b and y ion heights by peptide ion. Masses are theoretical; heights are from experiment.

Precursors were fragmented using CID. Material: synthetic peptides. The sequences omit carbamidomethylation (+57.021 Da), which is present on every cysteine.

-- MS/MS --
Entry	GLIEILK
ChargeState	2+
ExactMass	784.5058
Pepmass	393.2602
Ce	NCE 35
147.113:4 [y1]
171.113:25 [b2]
260.197:3 [y2]
284.197:6 [b3]
308.207:11 [y5^2+]
364.749:3 [y6^2+]
373.281:3 [y3]
413.239:2 [b4]
502.324:20 [y4]
526.324:3 [b5]
615.408:100 [y5]
639.408:9 [b6]

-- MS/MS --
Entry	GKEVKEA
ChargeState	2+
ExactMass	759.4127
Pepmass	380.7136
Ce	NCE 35
186.124:65 [b2]
219.098:6 [y2]
271.668:2 [b5^2+]
288.155:4 [y5^2+]
315.166:23 [b3]
336.190:63 [b6^2+]
347.193:21 [y3]
352.203:7 [y6^2+]
414.235:23 [b4]
446.261:38 [y4]
542.330:22 [b5]
575.304:100 [y5]
671.372:9 [b6]

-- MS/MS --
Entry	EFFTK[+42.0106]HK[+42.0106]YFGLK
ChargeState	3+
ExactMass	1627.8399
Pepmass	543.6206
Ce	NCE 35
317.218:1 [y3]
464.287:4 [y4]
467.761:21 [y7^2+]
525.234:1 [b4]
552.814:31 [y8^2+]
603.338:100 [y9^2+]
627.350:2 [y5]
676.872:27 [y10^2+]

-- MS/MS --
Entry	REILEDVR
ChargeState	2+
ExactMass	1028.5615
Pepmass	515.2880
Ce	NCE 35
175.119:5 [y1]
274.187:81 [y2]
389.214:1 [y3]
641.362:2 [b5]
756.389:100 [b6]
855.457:2 [b7]

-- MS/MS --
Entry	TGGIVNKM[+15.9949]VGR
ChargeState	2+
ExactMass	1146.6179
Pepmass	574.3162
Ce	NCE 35
216.098:3 [b3]
329.182:3 [b4]
331.209:2 [y3]
410.229:3 [y7^2+]
428.250:2 [b5]
466.771:1 [y8^2+]
478.244:3 [y4]
495.282:5 [y9^2+]
523.792:4 [y10^2+]
542.293:100 [b6]
606.339:2 [y5]
720.382:10 [y6]
819.451:9 [y7]

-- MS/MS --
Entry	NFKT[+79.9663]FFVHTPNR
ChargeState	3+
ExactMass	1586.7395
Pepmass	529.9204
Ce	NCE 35
175.119:11 [y1]
244.135:11 [y4^2+]
262.119:22 [b2]
312.664:44 [y5^2+]
362.198:17 [y6^2+]
386.215:78 [y3]
390.214:11 [b3]
433.186:11 [b6^2+]
435.733:100 [y7^2+]
482.720:44 [b7^2+]
487.262:100 [y4]
509.267:94 [y8^2+]
551.250:61 [b8^2+]
599.774:11 [y9^2+]
601.773:11 [b9^2+]
624.321:44 [y5]
663.821:100 [y10^2+]
707.321:6 [b11^2+]
718.296:11 [b5]
723.390:6 [y6]
737.356:22 [y11^2+]
865.364:11 [b6]
964.433:6 [b7]

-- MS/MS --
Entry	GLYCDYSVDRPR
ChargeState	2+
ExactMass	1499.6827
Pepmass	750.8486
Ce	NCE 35
272.172:21 [y2]
334.176:5 [b3]
365.204:3 [y6^2+]
428.273:92 [y3]
446.735:100 [y7^2+]
494.207:4 [b4]
504.249:5 [y8^2+]
543.300:6 [y4]
584.264:6 [y9^2+]
609.234:14 [b5]
615.266:1 [b10^2+]
642.368:4 [y5]
663.793:1 [b11^2+]
665.796:21 [y10^2+]
722.338:9 [y11^2+]
729.400:13 [y6]
772.297:12 [b6]
859.329:7 [b7]
892.464:56 [y7]
958.398:8 [b8]
1007.490:4 [y8]
1073.424:29 [b9]
1229.526:23 [b10]
1326.578:4 [b11]